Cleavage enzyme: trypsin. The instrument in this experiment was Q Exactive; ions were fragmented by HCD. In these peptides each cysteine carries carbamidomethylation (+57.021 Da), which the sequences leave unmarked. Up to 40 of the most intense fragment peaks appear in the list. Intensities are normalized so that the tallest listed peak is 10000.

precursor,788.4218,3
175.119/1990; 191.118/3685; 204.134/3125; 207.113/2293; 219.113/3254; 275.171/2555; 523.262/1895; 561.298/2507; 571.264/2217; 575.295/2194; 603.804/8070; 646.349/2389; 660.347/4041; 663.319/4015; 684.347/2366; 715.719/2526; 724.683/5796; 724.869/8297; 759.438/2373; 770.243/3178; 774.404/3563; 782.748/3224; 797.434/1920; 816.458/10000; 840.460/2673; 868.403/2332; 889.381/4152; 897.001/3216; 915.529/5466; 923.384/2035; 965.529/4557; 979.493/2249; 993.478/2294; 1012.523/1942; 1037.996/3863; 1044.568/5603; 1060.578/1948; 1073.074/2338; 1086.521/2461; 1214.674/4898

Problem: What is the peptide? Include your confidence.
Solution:
#1 AFSQHLLNTHGIEVGGGLGSLAGK - near certain

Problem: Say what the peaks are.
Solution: 191.118 (a2), 204.134 (y2), 219.113 (b2), 275.171 (y3), 571.264 (b5), 575.295 (b10^2), 603.804 (b11^2), 660.347 (b12^2), 684.347 (b6), 715.719 (y22^3), 724.869 (b13^2), 759.438 (y9), 774.404 (b14^2), 782.748 (precursor-NH3^3), 797.434 (b7), 816.458 (y10), 840.460 (y18^2), 897.001 (y19^2), 915.529 (y11), 965.529 (y20^2), 979.493 (b20-H2O^2), 1012.523 (b9), 1044.568 (y12), 1073.074 (y22^2), 1214.674 (y14)